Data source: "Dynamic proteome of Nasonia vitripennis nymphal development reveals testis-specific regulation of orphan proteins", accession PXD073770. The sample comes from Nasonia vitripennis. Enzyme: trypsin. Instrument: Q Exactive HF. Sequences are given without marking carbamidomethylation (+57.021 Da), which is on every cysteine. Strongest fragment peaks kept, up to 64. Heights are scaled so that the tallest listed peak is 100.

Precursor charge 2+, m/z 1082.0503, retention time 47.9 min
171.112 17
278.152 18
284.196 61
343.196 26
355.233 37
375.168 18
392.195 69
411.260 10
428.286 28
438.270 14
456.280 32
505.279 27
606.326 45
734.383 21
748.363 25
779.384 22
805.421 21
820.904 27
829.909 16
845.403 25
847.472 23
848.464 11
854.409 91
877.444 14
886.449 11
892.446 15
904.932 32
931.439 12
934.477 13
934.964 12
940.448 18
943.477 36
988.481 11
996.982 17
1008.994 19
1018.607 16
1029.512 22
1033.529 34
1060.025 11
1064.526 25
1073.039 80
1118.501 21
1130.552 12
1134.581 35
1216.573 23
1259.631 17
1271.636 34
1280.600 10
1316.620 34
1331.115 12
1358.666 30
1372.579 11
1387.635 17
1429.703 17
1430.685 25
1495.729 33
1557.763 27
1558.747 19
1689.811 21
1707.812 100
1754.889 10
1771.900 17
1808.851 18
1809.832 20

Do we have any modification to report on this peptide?
None to report.

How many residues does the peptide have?
20 residues.

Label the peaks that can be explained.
[(278.152, "y_2"), (392.195, "y_3"), (505.279, "y_4"), (606.326, "y_5"), (734.383, "y_6"), (847.472, "y_7"), (1033.529, "y_9"), (1134.581, "y_10"), (1271.636, "y_11"), (1358.666, "y_12"), (1495.729, "y_13"), (748.363, "y_13^2+"), (1707.812, "y_15"), (854.409, "y_15^2+"), (1808.851, "y_16"), (904.932, "y_16^2+"), (940.448, "y_17^2+"), (996.982, "y_18^2+"), (171.112, "b_2"), (284.196, "b_3"), (355.233, "b_4"), (456.280, "b_5"), (805.421, "b_8"), (892.446, "b_9"), (1029.512, "b_10"), (1130.552, "b_11"), (1316.620, "b_13"), (1429.703, "b_14"), (1557.763, "b_15"), (779.384, "b_15^2+"), (829.909, "b_16^2+"), (1771.900, "b_17"), (886.449, "b_17^2+"), (943.477, "b_18^2+"), (1008.994, "b_19^2+"), (375.168, "y_3-17"), (1689.811, "y_15-18"), (845.403, "y_15-18^2+"), (931.439, "y_17-18^2+"), (988.481, "y_18-17^2+"), (438.270, "b_5-18"), (820.904, "b_16-18^2+"), (877.444, "b_17-18^2+"), (934.477, "b_18-18^2+"), (934.964, "b_18-17^2+"), (428.286, "a_5"), (1073.039, "prec-18^2+"), (343.196, "int. LQT")]

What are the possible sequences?
GILATPDHSHTGELQTLNMK (near certain, 99%)

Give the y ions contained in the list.
y2, y3, y4, y5, y6, y7, y9, y10, y11, y12, y13, y15, y16, y17 and y18.

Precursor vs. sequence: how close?
Against the calculated m/z of 1082.0468, the error is +3.3 ppm.